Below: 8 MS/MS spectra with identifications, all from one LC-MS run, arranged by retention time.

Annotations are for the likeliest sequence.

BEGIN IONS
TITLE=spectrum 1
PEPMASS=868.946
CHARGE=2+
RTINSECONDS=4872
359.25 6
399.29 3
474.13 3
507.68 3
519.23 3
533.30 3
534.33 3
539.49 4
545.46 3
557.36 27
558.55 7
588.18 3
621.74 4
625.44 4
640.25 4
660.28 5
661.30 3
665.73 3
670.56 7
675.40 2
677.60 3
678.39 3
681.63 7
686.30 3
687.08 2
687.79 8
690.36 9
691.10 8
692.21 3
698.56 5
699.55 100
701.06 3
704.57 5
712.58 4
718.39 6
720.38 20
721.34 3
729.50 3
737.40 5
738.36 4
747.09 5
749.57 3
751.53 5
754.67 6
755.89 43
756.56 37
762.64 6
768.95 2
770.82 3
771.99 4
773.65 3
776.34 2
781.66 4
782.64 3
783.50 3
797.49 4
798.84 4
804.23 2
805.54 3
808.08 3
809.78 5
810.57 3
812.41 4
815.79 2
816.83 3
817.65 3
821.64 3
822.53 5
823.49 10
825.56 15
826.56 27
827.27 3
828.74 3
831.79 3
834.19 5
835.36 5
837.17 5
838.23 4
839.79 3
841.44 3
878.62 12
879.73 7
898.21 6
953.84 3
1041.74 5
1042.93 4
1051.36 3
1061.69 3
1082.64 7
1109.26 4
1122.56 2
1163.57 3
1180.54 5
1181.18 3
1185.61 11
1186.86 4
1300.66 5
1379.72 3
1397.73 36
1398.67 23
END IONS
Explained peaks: 359.25 = y3 +PSR | 557.36 = y5 +PT | 720.38 = y6 +Y | 878.62 = y8 +GT | 1185.61 = y11 +GSY | 1300.66 = y12 +D | 1397.73 = y13 +P | 699.55 = y13^2+ | 755.89 = y14^2+ +L | 1180.54 = b11 | 1379.72 = y13-H2O | 690.36 = y13-H2O^2+ | 678.39 = b7-H2O | 841.44 = b8-H2O | 558.55 = y5 isotope | 721.34 = y6 isotope | 879.73 = y8 isotope | 1398.67 = y13 isotope
Plausible peptides: {"ILLPDGSYGTYPTPSR": "confident, 99%"}

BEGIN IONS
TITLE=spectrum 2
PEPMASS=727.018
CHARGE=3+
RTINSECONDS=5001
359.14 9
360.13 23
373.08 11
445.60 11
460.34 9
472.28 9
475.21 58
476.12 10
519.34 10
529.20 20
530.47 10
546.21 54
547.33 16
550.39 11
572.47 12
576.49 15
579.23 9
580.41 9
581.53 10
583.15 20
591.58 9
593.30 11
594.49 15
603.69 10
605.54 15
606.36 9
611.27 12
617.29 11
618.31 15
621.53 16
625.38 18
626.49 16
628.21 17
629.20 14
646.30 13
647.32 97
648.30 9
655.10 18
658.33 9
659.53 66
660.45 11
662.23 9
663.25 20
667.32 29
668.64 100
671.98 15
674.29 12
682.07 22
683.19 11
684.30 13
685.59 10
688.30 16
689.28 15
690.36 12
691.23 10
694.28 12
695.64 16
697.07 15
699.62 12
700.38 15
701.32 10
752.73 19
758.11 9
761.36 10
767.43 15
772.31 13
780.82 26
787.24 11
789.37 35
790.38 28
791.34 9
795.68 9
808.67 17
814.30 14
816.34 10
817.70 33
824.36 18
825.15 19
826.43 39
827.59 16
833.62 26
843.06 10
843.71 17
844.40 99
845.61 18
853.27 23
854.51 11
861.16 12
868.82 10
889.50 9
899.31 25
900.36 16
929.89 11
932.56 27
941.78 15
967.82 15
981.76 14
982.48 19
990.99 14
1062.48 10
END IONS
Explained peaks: 360.13 = y3 +NAR | 475.21 = y4 +D | 546.21 = y5 +A | 647.32 = y6 +T | 789.37 = y8 +AA | 576.49 = y12^2+ | 668.64 = y14^2+ +PS | 761.36 = y15^2+ +W | 990.99 = y20^2+ | 658.33 = b7 | 844.40 = b8 +W | 550.39 = b11^2+ +PSA | 817.70 = b17^2+ | 826.43 = b8-H2O | 476.12 = y4 isotope | 547.33 = y5 isotope | 648.30 = y6 isotope | 827.59 = b8-H2O isotope
Plausible peptides: {"VVVSESGWPSASGFAATADNAR": "confident, 99%"}

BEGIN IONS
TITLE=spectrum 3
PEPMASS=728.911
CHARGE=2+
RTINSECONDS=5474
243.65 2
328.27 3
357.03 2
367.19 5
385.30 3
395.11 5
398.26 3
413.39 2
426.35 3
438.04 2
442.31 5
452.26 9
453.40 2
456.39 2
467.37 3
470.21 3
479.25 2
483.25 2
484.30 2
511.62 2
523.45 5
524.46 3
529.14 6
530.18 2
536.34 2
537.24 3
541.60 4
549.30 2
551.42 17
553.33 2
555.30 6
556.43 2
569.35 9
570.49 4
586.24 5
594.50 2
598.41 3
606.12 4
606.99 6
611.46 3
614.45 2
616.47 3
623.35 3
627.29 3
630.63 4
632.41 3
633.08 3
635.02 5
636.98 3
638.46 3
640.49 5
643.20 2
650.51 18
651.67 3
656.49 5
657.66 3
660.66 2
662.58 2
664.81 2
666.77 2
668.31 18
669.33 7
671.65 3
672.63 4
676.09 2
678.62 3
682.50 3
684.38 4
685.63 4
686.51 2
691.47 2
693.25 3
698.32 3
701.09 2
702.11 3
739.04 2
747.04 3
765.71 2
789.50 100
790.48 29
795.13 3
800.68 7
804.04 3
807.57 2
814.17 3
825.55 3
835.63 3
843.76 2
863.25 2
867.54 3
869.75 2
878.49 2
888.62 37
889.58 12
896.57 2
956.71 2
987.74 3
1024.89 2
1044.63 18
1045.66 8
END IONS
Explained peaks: 789.50 = y7 | 888.62 = y8 +V | 1044.63 = y10 +GV | 470.21 = b5 | 569.35 = b6 +V | 668.31 = b7 +V | 328.27 = y3-NH3 | 452.26 = b5-H2O | 551.42 = b6-H2O | 650.51 = b7-H2O | 385.30 = a4 | 453.40 = b5-H2O isotope | 570.49 = b6 isotope | 651.67 = b7-H2O isotope | 669.33 = b7 isotope | 790.48 = y7 isotope | 889.58 = y8 isotope | 1045.66 = y10 isotope
Plausible peptides: {"ELGIGVVPYSPLGR": "confident, 99%"}

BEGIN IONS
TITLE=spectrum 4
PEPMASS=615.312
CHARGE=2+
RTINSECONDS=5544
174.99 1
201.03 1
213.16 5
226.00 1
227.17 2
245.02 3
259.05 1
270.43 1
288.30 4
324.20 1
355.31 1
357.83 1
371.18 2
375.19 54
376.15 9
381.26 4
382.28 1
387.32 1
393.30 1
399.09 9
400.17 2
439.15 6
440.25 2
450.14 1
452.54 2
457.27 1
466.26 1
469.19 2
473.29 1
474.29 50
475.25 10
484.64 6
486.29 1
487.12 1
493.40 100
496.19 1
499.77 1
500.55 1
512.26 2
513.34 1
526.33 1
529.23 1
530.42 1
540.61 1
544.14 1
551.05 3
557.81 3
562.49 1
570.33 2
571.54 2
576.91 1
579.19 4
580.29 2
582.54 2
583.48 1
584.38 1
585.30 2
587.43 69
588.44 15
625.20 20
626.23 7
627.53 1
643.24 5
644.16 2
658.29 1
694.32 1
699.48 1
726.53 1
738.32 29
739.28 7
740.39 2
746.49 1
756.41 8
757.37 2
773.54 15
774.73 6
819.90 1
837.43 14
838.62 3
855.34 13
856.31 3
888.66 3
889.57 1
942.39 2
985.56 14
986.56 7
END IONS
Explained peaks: 288.30 = y2 +LR | 375.19 = y3 +S | 474.29 = y4 +V | 587.43 = y5 +L | 773.54 = y6 +W | 985.56 = y8 +PD | 493.40 = y8^2+ | 245.02 = b2 +ED | 643.24 = b5 +PDW | 855.34 = b7 +LV | 439.15 = b4-H2O | 625.20 = b5-H2O | 738.32 = b6-H2O | 837.43 = b7-H2O | 376.15 = y3 isotope | 440.25 = b4-H2O isotope | 475.25 = y4 isotope | 588.44 = y5 isotope | 644.16 = b5 isotope | 739.28 = b6-H2O isotope | 774.73 = y6 isotope | 838.62 = b7-H2O isotope | 856.31 = b7 isotope | 986.56 = y8 isotope
Plausible peptides: {"EDPDWLVSLR": "confident, 99%"}

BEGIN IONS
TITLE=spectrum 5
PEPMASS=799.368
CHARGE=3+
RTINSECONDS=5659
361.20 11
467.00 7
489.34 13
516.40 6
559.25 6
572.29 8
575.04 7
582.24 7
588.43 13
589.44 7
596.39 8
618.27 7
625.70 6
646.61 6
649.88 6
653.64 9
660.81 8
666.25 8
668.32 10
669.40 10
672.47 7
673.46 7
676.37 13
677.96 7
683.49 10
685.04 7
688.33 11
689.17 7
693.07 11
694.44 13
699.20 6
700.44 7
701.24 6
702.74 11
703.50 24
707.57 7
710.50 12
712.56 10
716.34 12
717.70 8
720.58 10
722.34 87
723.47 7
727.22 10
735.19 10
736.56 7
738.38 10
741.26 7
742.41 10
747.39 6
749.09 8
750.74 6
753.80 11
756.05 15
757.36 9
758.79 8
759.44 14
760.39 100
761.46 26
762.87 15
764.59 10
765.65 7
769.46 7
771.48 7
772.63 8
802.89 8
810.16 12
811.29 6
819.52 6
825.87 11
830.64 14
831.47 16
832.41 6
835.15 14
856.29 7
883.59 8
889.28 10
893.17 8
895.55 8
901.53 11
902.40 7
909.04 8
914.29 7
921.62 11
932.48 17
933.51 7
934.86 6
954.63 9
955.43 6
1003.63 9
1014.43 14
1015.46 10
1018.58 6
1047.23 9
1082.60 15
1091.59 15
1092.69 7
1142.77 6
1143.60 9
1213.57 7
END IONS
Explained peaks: 361.20 = y3 +GER | 489.34 = y4 +Q | 588.43 = y5 +V | 703.50 = y6 +D | 760.39 = y7 +G | 831.47 = y8 +A | 932.48 = y9 +T | 1003.63 = y10 +A | 1091.59 = y20^2+ | 901.53 = b8 | 1143.60 = b10 +LE | 954.63 = b18^2+ | 1018.58 = b19^2+ +Q | 1047.23 = b20^2+ +G | 742.41 = y7-H2O | 688.33 = b12-H2O^2+ | 761.46 = y7 isotope | 832.41 = y8 isotope | 902.40 = b8 isotope | 933.51 = y9 isotope
Plausible peptides: {"LTPEEMAELESYATAGDVQGER": "confident, 99%"}

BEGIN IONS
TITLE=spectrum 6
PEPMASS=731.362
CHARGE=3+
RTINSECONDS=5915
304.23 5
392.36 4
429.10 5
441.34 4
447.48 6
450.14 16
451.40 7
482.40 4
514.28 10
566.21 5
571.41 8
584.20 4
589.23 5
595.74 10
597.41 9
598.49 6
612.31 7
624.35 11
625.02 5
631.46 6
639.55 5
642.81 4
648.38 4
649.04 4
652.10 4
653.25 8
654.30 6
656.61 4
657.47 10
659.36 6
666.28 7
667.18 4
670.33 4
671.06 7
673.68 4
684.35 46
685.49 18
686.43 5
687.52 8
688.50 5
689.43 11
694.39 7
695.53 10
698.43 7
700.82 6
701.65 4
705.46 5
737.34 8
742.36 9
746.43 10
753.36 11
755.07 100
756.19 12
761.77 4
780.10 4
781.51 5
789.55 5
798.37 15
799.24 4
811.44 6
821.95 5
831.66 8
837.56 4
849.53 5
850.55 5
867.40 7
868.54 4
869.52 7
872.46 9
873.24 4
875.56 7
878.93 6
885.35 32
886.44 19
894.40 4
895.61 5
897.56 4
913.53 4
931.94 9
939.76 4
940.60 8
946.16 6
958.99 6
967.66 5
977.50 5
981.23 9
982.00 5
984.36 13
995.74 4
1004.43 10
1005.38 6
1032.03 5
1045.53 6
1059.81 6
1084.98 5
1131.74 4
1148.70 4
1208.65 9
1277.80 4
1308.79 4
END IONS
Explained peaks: 450.14 = y4 | 597.41 = y5 +F | 798.37 = y7 +SN | 885.35 = y8 +S | 984.36 = y9 +V | 755.07 = y13^2+ | 1004.43 = y18^2+ | 514.28 = b5 | 684.35 = b7 +GI | 1045.53 = b10 +PYT | 1208.65 = b11 +Y | 981.23 = b18^2+ | 867.40 = y8-H2O | 595.74 = b11-H2O^2+ | 753.36 = a8 | 685.49 = b7 isotope | 799.24 = y7 isotope | 868.54 = y8-H2O isotope | 886.44 = y8 isotope
Plausible peptides: {"AIEAEGIPYTYVSSNFFAGR": "confident, 99%"}

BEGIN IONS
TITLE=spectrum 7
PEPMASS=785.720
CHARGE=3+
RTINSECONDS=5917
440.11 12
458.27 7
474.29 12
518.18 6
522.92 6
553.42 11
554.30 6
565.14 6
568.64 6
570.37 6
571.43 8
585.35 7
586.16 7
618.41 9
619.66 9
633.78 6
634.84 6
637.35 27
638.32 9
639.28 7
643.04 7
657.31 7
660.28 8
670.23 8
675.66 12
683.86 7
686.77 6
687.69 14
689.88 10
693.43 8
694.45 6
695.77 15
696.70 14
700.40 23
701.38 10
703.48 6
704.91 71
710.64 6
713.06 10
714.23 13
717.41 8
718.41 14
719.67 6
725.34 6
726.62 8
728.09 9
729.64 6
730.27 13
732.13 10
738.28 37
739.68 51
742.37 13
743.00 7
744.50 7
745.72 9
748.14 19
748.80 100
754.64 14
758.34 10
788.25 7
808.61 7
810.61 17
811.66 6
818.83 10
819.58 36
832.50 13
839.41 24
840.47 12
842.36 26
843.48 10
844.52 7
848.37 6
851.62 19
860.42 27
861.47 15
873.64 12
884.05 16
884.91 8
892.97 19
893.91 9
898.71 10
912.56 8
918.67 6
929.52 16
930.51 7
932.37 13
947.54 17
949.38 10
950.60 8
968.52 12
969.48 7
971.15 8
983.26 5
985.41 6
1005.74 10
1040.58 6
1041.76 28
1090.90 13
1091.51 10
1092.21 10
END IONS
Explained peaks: 474.29 = y4 | 637.35 = y5 +Y | 738.28 = y6 +T | 839.41 = y7 +T | 968.52 = y8 +E | 704.91 = y12^2+ | 748.80 = y13^2+ +S | 819.58 = y15^2+ +AA | 892.97 = y16^2+ +F | 949.38 = y17^2+ +L | 458.27 = b5 | 718.41 = b7 +LF | 860.42 = b9 +AA | 947.54 = b10 +S | 1041.76 = b20^2+ | 700.40 = b7-H2O | 929.52 = b10-H2O | 832.50 = a9 | 571.43 = b12-H2O^2+ or b6 | 638.32 = y5 isotope | 701.38 = b7-H2O isotope | 840.47 = y7 isotope | 861.47 = b9 isotope | 930.51 = b10-H2O isotope | 969.48 = y8 isotope
Plausible peptides: {"SVAAELFAASPDDLETTYEAVR": "probable, 90%"}

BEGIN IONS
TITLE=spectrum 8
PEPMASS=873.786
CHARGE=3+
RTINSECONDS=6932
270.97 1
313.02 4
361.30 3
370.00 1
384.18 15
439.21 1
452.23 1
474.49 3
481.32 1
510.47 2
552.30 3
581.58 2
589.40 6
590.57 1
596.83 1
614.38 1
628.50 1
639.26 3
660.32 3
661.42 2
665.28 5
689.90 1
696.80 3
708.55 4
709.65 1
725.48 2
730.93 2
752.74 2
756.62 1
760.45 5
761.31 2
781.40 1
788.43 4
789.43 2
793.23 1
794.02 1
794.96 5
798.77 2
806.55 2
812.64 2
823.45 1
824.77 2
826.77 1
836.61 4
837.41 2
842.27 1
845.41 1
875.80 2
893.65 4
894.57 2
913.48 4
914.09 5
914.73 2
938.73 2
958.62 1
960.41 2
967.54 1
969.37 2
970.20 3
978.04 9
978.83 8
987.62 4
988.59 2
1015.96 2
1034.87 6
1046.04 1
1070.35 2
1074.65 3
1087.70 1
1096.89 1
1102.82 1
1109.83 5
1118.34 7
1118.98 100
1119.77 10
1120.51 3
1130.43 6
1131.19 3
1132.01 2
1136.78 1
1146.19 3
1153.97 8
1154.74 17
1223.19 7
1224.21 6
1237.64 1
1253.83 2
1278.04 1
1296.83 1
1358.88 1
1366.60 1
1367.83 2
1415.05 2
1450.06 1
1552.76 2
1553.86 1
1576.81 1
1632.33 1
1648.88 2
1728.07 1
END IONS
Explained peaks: 361.30 = y2 +WR | 474.49 = y3 +L | 589.40 = y4 +D | 660.32 = y5 +A | 788.43 = y6 +Q | 987.62 = y8 +QA | 913.48 = y16^2+ | 978.04 = y17^2+ +E | 1034.87 = y18^2+ +I | 1118.98 = y20^2+ +PA | 1153.97 = y21^2+ +A | 1253.83 = y23^2+ +AQ | 313.02 = b3 +[Acetyl]-AAQ | 384.18 = b4 +A | 552.30 = b6 +PA | 665.28 = b7 +I | 893.65 = b9 +EV | 639.26 = b13^2+ | 760.45 = b15^2+ +EL | 1015.96 = b20^2+ | 1223.19 = b23^2+ +DLW | 806.55 = y14-H2O^2+ | 1074.65 = b11-NH3 | 590.57 = y4 isotope | 789.43 = y6 isotope | 894.57 = b9 isotope | 988.59 = y8 isotope
Plausible peptides: {"[Acetyl]-AAQAPAIEVPTDAELLQAQADLWR": "confident, 99%"}

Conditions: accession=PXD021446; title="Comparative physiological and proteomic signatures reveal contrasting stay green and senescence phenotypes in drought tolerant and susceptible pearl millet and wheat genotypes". The study covers Triticum aestivum and [Pennisetum] glaucum subsp. monodii. SDS/phenol protein extraction, SDS-PAGE pre-fractionation, in-gel trypsin digestion; 1 µg peptides on EASY-Spray C18 50 cm column, 90 min gradient, nESI-MS/MS on LTQ Orbitrap Elite, top-20 CID data-dependent acquisition; NSAF label-free quantification. Conditions of this sample: extract: total protein, SDS-PAGE pre-fractionated, in-gel tryptic digest. Proteins were proteolysed with trypsin. The fragmentation method was CID, and the measurements were made on LTQ Orbitrap Elite. Low-resolution MS/MS; allow 0.5 m/z on fragment masses.